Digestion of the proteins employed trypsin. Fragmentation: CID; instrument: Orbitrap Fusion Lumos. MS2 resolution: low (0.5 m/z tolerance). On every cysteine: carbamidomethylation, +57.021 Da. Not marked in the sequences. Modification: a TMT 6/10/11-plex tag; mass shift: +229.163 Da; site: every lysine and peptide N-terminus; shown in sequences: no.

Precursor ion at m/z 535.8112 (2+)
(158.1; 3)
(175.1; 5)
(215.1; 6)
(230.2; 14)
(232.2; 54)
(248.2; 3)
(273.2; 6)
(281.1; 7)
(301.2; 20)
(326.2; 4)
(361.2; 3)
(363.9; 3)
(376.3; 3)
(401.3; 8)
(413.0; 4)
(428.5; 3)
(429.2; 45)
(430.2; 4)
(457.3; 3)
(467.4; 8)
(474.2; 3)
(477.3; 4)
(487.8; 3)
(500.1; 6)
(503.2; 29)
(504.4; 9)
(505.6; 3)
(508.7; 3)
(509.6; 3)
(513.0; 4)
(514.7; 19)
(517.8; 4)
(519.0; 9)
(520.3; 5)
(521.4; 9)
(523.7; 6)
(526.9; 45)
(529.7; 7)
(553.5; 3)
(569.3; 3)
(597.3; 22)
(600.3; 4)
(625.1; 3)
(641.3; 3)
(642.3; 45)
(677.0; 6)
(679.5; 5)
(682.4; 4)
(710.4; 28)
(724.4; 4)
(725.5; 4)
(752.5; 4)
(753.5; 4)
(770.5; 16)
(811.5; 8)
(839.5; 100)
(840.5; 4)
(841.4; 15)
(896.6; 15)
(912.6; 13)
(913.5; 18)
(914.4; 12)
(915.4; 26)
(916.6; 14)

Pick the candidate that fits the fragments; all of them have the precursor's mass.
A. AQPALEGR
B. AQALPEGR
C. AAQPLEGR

Chosen: A (AQPALEGR). The number of matched b and y ions is 13 for A, 11 for B and 11 for C.

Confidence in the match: 0.99
Peak assignments: 158.1 [y1-NH3]; 175.1 [y1]; 232.2 [y2]; 301.2 [b1]; 361.2 [y3]; 401.3 [a2]; 429.2 [b2]; 430.2 [b2 M+1]; 457.3 [y4-NH3]; 474.2 [y4]; 526.9 [p-H2O 2+]; 597.3 [b4]; 642.3 [y6]; 710.4 [b5]; 752.5 [y7-H2O]; 770.5 [y7]; 811.5 [a6]; 839.5 [b6]; 840.5 [b6 M+1]; 896.6 [b7]